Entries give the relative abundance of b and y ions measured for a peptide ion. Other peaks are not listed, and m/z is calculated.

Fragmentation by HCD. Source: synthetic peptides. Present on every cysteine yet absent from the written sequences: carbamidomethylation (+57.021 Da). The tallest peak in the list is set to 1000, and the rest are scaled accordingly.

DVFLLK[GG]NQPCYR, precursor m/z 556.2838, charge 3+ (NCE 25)
175.119[60] [y1]
215.103[370] [b2]
298.136[100] [y4^2+]
338.182[20] [y2]
362.171[200] [b3]
419.187[20] [y6^2+]
475.255[120] [b4]
498.213[30] [y3]
540.256[270] [y7^2+]
595.266[860] [y4]
596.798[530] [y8^2+]
653.340[350] [y9^2+]
723.324[80] [y5]
726.874[1000] [y10^2+]
837.367[220] [y6]
944.520[20] [b7]
1079.505[70] [y7]
1192.589[40] [y8]

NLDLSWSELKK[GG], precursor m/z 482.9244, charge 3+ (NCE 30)
228.134[460] [b2]
261.156[230] [y1]
343.161[200] [b3]
359.708[40] [y5^2+]
389.251[340] [y2]
452.748[100] [y6^2+]
456.245[40] [b4]
496.264[70] [y7^2+]
502.335[330] [y3]
543.277[50] [b5]
552.806[40] [y8^2+]
631.377[300] [y4]
666.862[50] [y10^2+]
718.409[1000] [y5]
904.489[270] [y6]
991.521[370] [y7]

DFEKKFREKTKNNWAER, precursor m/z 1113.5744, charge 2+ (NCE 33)
175.119[385] [y1]
918.005[385] [y14^2+]
1026.519[77] [b16^2+]
1056.061[1000] [y16^2+]

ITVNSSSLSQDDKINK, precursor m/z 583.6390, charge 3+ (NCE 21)
215.139[290] [b2]
428.250[20] [b4]
474.243[10] [y8^2+]
574.301[30] [y10^2+]
617.817[60] [y11^2+]
661.333[130] [y12^2+]
718.355[400] [y13^2+]
767.889[1000] [y14^2+]
818.413[450] [y15^2+]